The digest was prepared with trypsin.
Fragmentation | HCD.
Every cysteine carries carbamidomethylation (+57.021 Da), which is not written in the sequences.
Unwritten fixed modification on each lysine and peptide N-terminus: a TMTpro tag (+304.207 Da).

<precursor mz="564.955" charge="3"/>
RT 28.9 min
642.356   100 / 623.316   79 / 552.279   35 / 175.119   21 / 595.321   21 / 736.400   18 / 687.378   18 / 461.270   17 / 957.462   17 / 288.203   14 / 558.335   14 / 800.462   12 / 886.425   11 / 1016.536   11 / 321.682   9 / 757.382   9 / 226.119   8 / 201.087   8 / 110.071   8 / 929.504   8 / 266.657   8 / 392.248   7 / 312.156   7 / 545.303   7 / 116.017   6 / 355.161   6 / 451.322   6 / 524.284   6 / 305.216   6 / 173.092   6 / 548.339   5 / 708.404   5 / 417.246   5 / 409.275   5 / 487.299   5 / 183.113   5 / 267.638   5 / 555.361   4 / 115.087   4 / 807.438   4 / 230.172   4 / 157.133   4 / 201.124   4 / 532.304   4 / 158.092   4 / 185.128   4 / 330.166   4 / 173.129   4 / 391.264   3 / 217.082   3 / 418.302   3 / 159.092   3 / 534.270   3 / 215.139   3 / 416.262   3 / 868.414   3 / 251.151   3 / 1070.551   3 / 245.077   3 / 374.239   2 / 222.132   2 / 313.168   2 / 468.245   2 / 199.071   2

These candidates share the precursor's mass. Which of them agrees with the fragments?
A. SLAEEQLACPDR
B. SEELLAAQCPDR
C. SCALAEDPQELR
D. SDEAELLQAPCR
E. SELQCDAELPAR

Result: C, SCALAEDPQELR.

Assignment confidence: almost certain, 99%
Ion assignments:
  157.133 internal AL-CO
  158.092 y1-NH3
  173.092 internal AE-CO
  175.119 y1
  185.128 internal AL
  201.087 internal AE
  217.082 internal ED-CO
  226.119 internal PQ
  245.077 internal ED
  288.203 y2
  305.216 tag ion
  313.168 y5-NH3++
  321.682 y5++
  355.161 internal PQE
  392.248 b1
  417.246 y3
  468.245 internal PQEL
  524.284 a2
  534.270 b2-H2O
  545.303 y4
  552.279 b2
  595.321 a3
  623.316 b3
  642.356 y5
  708.404 a4
  736.400 b4
  757.382 y6
  807.438 b5
  868.414 y7-H2O
  886.425 y7
  957.462 y8
  1070.551 y9